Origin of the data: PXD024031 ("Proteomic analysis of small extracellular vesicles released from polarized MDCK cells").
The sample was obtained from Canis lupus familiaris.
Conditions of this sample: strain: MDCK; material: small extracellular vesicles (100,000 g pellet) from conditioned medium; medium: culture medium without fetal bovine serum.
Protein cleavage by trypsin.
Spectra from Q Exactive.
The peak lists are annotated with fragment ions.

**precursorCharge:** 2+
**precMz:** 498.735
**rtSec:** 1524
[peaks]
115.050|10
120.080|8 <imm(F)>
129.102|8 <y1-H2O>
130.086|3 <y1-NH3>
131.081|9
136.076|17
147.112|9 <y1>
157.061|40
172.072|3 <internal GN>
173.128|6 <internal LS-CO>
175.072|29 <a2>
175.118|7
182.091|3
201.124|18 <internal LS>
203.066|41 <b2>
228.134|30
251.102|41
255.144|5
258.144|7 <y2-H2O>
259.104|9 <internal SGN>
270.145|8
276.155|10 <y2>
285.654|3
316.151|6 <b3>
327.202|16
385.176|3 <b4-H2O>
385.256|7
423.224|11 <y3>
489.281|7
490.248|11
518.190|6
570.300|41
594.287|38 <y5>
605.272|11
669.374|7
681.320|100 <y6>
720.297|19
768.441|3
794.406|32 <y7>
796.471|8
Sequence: SDLSGNFEK
Probability: 0.99
PTMs: none | Calculated monoisotopic mass: 995.4560 Da | Share of listed intensity explained: 52% | Bonds covered: 6 of 8 | Stretches of unproven order: S1-D2, G5-N6